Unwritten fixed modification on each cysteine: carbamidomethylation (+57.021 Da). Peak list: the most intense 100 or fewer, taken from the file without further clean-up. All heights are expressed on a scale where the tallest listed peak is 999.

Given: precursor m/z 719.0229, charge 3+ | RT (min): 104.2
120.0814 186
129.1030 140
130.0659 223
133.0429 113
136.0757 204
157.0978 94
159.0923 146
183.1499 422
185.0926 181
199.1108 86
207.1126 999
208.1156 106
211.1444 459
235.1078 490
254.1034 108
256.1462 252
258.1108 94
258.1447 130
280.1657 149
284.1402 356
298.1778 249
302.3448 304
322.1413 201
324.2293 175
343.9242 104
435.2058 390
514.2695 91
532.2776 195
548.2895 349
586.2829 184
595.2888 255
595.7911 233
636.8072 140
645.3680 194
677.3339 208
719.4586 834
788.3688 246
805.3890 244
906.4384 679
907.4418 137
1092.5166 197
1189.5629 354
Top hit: SFSPIIYGTPWTQELCQK
How sure: confident, 99%
Competing matches: none
Mods: only the fixed ones
Formula: C99H147N23O29S
Theoretical neutral mass: 2154.0456 Da
Mass error: +0.6 ppm
Backbone bonds with an ion: 11 of 17
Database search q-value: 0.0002
Precursor neutral mass: 2154.047 Da
Peak labels: y3 = 435.2058, y4 = 548.2895, y5 = 677.3339, y6 = 805.3890, y7 = 906.4384, y8 = 1092.5166, y9 = 1189.5629, y9²⁺ = 595.2888, b2 = 235.1078, b3 = 322.1413, b5 = 532.2776, b6 = 645.3680, y1-H2O = 129.1030, y2-NH3 = 258.1447, y6-NH3 = 788.3688, y9-H2O²⁺ = 586.2829, y10-H2O²⁺ = 636.8072, b5-H2O = 514.2695, a2 = 207.1126, int SP-CO = 157.0978, int PI-CO = 183.1499, int SP = 185.0926, int PI = 211.1444, int PW-CO = 256.1462, int QE = 258.1108, int SPI-H2O = 280.1657, int PW = 284.1402, int SPI = 298.1778, int PII = 324.2293, imm F = 120.0814, imm C(cam) = 133.0429, imm Y = 136.0757, imm W = 159.0923, a2+i = 208.1156, y9²⁺+i = 595.7911, y7+i = 907.4418

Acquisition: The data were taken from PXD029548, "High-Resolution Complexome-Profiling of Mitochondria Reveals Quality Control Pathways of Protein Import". Organism of origin: Saccharomyces cerevisiae. Sample conditions: material: isolated mitochondria; extract: digitonin-solubilised protein complexes, blue native gel slice; fraction: gel slice 113. Digest: trypsin. MS instrument: Orbitrap Exploris 480.